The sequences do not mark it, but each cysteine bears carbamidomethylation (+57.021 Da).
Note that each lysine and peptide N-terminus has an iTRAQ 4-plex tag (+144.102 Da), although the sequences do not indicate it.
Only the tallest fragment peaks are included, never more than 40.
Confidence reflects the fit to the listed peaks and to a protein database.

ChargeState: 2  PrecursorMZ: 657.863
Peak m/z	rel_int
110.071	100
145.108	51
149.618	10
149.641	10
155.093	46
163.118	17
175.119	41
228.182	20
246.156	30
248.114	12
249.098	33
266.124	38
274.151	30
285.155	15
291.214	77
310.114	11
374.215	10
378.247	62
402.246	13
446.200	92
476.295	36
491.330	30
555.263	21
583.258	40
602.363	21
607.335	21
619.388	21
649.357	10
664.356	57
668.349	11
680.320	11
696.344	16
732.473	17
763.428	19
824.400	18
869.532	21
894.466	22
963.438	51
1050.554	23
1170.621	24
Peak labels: 110.071 -> immonium H | 145.108 -> intact tag | 246.156 -> a1 | 274.151 -> b1 | 291.214 -> y1 | 310.114 -> internal-GDH | 378.247 -> y2 | 446.200 -> b3 | 491.330 -> y3 | 555.263 -> a4 | 583.258 -> b4 | 602.363 -> y4-NH3 | 619.388 -> y4 | 649.357 -> p-NH3^2 | 668.349 -> a5 | 696.344 -> b5 | 732.473 -> y5 | 824.400 -> b6 | 869.532 -> y6
Best match: EGDHLQISK, confident
Mods: only the fixed ones | Molecular formula: C51[13C]6H95N15[15N]2O18 | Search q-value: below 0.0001 | From protein: Palmitoyl-protein thioesterase 1 (Ppt1, O88531) | Position in protein: 286-294 | Species: Mus musculus | Measured neutral mass: 1313.711 Da | Stretches of unproven order: G2-D3

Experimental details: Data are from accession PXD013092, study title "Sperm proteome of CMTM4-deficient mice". The sample is from Mus musculus. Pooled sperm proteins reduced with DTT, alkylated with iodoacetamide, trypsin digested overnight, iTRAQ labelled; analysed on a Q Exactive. Experimental condition: material: sperm; itraq mix: Cmtm4 knockout and wild type. Peptides were generated by digestion with trypsin. Measured on Q Exactive.